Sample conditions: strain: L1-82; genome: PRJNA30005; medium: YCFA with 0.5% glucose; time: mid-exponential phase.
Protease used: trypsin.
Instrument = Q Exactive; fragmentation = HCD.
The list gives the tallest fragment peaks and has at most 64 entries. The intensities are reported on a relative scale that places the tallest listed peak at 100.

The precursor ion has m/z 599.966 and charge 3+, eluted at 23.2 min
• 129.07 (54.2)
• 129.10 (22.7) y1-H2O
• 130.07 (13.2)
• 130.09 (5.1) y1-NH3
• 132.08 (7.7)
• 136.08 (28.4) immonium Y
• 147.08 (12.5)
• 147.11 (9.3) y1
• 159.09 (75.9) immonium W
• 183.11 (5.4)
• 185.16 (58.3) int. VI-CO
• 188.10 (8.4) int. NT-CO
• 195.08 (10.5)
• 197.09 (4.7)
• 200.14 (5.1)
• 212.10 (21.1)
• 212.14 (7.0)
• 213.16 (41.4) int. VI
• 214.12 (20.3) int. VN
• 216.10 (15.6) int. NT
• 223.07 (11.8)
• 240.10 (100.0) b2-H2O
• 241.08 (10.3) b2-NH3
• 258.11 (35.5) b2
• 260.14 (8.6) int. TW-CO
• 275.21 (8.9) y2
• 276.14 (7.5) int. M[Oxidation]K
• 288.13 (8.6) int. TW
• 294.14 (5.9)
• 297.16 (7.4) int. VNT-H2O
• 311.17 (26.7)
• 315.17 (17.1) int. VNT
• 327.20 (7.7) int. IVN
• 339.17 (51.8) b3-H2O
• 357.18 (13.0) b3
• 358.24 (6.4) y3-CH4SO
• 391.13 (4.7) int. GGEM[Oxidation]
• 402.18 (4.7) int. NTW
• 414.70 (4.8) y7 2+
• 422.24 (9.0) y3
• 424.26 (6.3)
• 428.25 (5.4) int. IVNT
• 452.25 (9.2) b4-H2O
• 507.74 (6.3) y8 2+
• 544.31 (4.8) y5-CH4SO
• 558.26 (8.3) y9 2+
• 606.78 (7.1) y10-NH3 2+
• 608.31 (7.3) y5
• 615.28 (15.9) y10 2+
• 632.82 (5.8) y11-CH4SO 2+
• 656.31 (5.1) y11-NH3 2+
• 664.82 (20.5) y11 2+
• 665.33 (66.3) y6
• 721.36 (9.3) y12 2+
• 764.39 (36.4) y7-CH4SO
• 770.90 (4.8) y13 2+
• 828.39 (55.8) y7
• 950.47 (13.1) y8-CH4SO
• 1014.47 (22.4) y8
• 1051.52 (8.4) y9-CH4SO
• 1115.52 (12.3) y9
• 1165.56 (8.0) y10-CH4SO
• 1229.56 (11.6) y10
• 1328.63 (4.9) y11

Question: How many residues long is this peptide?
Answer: Residues: 15.

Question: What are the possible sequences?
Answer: EQVIVNTWYGGEM[Oxidation]KK
Estimated confidence: confident

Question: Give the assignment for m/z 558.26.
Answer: The ion y9 2+ accounts for m/z 558.26: the last 9 residues (TWYGGEMKK), charge 2+.